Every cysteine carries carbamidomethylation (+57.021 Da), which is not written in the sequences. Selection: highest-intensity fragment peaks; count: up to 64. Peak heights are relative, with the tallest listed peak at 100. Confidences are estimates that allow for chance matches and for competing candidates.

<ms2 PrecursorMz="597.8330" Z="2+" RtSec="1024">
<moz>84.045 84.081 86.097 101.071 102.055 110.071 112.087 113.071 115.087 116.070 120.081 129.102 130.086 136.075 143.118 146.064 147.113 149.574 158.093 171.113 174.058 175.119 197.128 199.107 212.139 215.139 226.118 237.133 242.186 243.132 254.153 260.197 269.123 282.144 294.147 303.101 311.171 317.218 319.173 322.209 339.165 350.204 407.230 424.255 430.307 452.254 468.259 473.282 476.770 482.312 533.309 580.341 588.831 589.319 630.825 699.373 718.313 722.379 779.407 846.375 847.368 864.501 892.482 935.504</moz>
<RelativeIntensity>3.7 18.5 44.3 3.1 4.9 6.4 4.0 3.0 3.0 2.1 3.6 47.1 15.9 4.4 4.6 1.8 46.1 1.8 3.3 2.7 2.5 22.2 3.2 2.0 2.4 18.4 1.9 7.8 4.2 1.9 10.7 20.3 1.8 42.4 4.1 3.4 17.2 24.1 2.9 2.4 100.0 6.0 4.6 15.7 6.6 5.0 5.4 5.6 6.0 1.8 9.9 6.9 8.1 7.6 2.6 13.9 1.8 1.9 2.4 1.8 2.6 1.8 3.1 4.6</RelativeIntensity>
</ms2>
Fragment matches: y1 (175.119), y4 (473.282), y6 (699.373), y8^2 (476.770), y9^2 (533.309), b2 (243.132), b6 (722.379), b7 (779.407), b8 (892.482), y1-NH3 (158.093), y8-NH3 (935.504), y8-NH3^2 (468.259), a1 (102.055), a2 (215.139), p-H2O^2 (588.831), p-NH3^2 (589.319), E-H2O immonium (84.045), L/I immonium (86.097), Q immonium (101.071), R-NH3 immonium (112.087)
Top hit: ELPRPEGLQR
Certainty: confident, 99%
Modified residues: none
Calculated mass: 1193.6517 Da
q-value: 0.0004
From protein: Sepiapterin reductase (Spr, Q64105)
Protein positions: 86-95
Protein's organism: Mus musculus

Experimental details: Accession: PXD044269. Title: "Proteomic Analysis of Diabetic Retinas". The origin of the sample is Mus musculus. Conditions of this sample: strain: C57BL/6J; material: retina; extract: global proteome (no glycan enrichment). enzyme=trypsin. Fragmentation by HCD; spectra measured on LTQ Orbitrap Velos.